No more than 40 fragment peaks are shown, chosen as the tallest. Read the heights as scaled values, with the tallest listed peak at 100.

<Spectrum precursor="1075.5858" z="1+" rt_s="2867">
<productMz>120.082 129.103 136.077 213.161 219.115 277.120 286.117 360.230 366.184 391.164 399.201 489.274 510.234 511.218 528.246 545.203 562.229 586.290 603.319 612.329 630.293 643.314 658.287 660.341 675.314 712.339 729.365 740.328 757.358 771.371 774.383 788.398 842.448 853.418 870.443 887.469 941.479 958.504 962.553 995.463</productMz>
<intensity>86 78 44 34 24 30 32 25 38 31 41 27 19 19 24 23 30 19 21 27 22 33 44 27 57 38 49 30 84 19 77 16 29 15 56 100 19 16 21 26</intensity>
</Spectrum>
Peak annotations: 213.161 [b2+] | 360.230 [b3+] | 489.274 [b4+] | 603.319 [b5+] | 660.341 [b6+] | 774.383 [b7+] | 887.469 [b8+] | 958.504 [b9+] | 586.290 [b5-NH3+] | 643.314 [b6-NH3+] | 757.358 [b7-NH3+] | 870.443 [b8-NH3+] | 941.479 [b9-NH3+] | 277.120 [int(FE)] | 286.117 [int(NGN)] | 391.164 [int(FEN)] | 399.201 [int(NGNI)] | 120.082 [imm. F]
First choice: VLFENGNIAV
Confidence: 0.99
Competing matches: -
Molecular formula: C49H78N12O15
Theoretical neutral mass: 1074.5710 Da
Mass error: +7.0 ppm
Explained intensity: 52%
Source protein: General transcription factor 3C polypeptide 4 (GTF3C4, Q9UKN8)
Stretches of unproven order: V1-L2

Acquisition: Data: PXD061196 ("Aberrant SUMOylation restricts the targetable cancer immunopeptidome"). The origin of the sample is Homo sapiens. Sample conditions: strain: Karpas-1106P; material: cells (cell line); health: primary mediastinal large B-cell lymphoma; extract: HLA class-I bound peptides (W6/32 immunopurification). The samples were not digested with a protease. Acquired on Q Exactive with HCD.